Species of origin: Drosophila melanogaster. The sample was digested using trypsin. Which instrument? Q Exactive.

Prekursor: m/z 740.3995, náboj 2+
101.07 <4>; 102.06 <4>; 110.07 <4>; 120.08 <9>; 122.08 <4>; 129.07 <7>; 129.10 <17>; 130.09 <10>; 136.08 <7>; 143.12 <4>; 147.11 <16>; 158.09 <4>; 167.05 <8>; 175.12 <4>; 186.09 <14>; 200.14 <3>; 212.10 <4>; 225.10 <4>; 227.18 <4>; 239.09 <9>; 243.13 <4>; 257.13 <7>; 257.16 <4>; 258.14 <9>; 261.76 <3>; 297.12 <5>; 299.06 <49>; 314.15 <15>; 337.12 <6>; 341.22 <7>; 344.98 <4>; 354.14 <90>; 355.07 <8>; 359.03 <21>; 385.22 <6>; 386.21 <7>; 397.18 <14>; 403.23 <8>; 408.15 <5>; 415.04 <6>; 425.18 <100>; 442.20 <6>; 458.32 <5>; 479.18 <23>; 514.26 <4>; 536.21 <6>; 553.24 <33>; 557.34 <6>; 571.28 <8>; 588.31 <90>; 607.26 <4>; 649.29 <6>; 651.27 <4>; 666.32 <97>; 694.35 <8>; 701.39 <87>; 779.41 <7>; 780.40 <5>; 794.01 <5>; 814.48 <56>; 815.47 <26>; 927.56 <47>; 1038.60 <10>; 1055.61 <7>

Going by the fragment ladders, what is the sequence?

A neutral mass of 1478.784 Da follows from the precursor at m/z 740.3995 with charge 2+.

Start at 19.018 (water plus a proton) and follow the y series from the C-terminus:
y1 147.11: +128.09 = K
y3 403.23: +256.12 = a gap consistent with Q + Q
y5 588.31: +185.08 = a gap, perhaps A + N, or G + Q
y6 701.39: +113.08 = L/I
y7 814.48: +113.09 = L/I
y8 927.56: +113.08 = L/I
From the end of the y ladder to the whole peptide (MH+): 552.23 = a gap that this step does not resolve

b-ion ladder, read starting at the N-terminus, from a single proton (1.007):
b? 354.14: +353.13 = a gap that this step does not resolve
b? 425.18: +71.04 = A
b? 553.24: +128.06 = Q
b? 666.32: +113.08 = L/I
b? 779.41: +113.09 = L/I

Together the steps give [gap 353.13]AQLLL[gap 185.08][gap 256.12]K, with each open stretch written as its mass. L = Leu or Ile.

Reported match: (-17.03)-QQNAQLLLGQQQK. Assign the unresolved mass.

(-17.03)-QQN accounts for the 353.13 gap (calc. 353.134).
GQ accounts for the 185.08 gap (calc. 185.080).
QQ accounts for the 256.12 gap (calc. 256.117).
Peptide mass: 1478.784 Da (calculated).

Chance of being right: 99%
Annotation:
imm Q	101.07
y1-H2O+	129.10
y1-NH3+	130.09
y1+	147.11
internal-NA-CO	158.09
internal-NA	186.09
a2+	212.10
internal-LL	227.18
internal-QQ	257.13
y2-H2O+	257.16
y2-NH3+	258.14
internal-QNA	314.15
b3-NH3+	337.12
b3+	354.14
y3-H2O+	385.22
y3-NH3+	386.21
a4+	397.18
y3+	403.23
b4-NH3+	408.15
b4+	425.18
internal-QNAQ	442.20
y4-NH3+	514.26
b5-NH3+	536.21
b5+	553.24
y5-NH3+	571.28
y5+	588.31
b6-NH3+	649.29
b6+	666.32
y6+	701.39
b7+	779.41
y7+	814.48
y8+	927.56
y9-NH3+	1038.60